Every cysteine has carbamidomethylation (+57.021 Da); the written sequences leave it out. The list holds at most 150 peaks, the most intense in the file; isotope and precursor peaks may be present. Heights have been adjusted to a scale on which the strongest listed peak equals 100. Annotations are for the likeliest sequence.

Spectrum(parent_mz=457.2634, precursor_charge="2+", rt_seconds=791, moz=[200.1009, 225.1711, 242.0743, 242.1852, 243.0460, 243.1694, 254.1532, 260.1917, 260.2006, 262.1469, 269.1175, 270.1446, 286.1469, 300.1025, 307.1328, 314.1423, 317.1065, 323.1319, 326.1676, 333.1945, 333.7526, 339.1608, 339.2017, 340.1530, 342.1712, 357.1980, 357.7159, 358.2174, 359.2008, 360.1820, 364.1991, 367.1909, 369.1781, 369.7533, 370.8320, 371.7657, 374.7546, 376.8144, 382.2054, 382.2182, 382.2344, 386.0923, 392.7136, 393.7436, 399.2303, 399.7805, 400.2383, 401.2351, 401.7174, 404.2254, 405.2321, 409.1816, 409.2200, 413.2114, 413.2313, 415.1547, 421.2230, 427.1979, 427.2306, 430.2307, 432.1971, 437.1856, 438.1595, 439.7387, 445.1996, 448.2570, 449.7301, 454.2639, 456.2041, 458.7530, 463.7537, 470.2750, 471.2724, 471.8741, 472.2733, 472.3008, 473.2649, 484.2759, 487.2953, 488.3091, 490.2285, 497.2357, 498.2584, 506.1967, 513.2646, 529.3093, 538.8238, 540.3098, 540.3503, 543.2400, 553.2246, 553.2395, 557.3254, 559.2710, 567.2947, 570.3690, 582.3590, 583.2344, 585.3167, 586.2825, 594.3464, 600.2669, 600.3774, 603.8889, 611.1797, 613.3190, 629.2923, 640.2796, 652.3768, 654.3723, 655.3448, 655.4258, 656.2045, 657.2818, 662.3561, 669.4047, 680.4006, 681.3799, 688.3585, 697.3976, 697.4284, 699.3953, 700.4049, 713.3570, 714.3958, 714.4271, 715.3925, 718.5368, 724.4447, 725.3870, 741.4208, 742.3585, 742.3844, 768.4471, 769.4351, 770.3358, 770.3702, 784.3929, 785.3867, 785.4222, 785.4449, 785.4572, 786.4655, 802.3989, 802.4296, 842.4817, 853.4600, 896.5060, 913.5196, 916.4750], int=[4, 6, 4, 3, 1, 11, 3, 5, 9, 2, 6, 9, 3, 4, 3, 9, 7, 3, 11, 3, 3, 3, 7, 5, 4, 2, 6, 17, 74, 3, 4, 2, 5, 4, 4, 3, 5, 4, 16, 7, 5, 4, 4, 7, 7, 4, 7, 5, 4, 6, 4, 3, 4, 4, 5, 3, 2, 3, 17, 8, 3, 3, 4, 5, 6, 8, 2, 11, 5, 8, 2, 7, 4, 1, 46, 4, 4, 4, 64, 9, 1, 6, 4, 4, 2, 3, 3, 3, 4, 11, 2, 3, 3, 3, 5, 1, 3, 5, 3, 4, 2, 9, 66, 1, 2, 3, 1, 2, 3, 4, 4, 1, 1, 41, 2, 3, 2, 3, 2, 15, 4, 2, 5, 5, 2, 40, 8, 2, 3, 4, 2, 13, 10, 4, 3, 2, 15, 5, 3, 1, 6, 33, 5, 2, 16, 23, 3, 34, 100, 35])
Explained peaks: y2 = 262.15, y3 = 359.20, y4 = 487.30, y5 = 600.38, y6 = 714.43, y6++ = 357.72, y7 = 785.46, y8 = 842.48, b3 = 200.10, b4 = 314.14, b5 = 427.23, b7 = 652.38, y3-NH3 = 342.17, y4-NH3 = 470.28, y5-H2O = 582.36, y6-NH3 = 697.40, y7-NH3 = 768.45, y8-NH3++ = 413.23, b5-H2O = 409.22, a4 = 286.15, a5 = 399.23, precursor-H2O++ = 448.26, precursor = 913.52, y7 M+1 = 786.47
Assignment: AGANLKPSR (confident, 99%)
Molecular formula: C38H68N14O12
Theoretical neutral mass: 912.5141 Da
Error: -2.0 ppm
Matched intensity: 42%
Cleavages seen: 7 of 8
Protein: PaaI-family thioesterase (CCNA_03760, A0A0H3CE86)
Measured neutral mass: 912.512 Da
Residues whose order the peaks leave open: S8-R9

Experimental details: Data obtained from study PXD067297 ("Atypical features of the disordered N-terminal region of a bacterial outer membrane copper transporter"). Sample from Caulobacter vibrioides NA1000. Sample details: strain: NA1000; medium: PYE. Peptides were generated by digestion with trypsin. Which instrument? timsTOF Pro.